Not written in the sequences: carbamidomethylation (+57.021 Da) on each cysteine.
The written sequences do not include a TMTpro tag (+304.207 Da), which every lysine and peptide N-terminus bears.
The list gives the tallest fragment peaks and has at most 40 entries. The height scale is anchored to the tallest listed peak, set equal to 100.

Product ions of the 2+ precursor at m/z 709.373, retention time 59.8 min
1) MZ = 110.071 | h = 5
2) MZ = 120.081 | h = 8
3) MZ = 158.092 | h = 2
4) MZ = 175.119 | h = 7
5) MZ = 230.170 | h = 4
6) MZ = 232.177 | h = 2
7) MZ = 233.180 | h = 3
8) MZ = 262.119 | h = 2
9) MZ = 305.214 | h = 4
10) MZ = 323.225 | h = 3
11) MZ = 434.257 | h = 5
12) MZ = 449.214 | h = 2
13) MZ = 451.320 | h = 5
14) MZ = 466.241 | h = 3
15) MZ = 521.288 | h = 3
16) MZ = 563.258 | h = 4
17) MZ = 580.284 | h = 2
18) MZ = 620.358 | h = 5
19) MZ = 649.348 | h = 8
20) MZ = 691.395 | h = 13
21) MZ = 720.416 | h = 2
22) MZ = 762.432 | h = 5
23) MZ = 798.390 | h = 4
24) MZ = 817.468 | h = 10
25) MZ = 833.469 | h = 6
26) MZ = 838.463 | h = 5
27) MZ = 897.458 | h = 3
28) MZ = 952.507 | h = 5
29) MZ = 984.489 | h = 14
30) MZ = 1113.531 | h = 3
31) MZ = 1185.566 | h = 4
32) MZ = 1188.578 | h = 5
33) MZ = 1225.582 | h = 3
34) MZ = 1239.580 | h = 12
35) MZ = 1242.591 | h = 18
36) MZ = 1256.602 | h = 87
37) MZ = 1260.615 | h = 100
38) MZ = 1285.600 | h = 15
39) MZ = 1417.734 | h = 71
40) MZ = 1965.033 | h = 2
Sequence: ESVAFNFGSR, probability 0.99
Modifications: only the fixed ones; Calculated mass: 1416.7322 Da; Backbone bonds with an ion: 7 of 9; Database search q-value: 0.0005
Labelled peaks:
| m/z | ion |
|---|---|
| 175.119 | y1 |
| 466.241 | y4 |
| 580.284 | y5 |
| 798.390 | y7 |
| 897.458 | y8 |
| 984.489 | y9 |
| 434.257 | b1 |
| 521.288 | b2 |
| 620.358 | b3 |
| 691.395 | b4 |
| 838.463 | b5 |
| 952.507 | b6 |
| 158.092 | y1-NH3 |
| 449.214 | y4-NH3 |
| 563.258 | y5-NH3 |
| 1417.734 | prec |
| 120.081 | imm(F) |
| 305.214 | intact tag |

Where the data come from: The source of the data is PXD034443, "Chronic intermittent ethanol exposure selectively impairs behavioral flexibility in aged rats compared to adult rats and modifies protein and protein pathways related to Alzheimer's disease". Organism of origin: Rattus norvegicus. The sample: material: hippocampus; time: aged (70 weeks old at start); tmt mix: ethanol gavage and water gavage rats; fraction: 3. The protease used was trypsin. The peptides were measured on Q Exactive HF.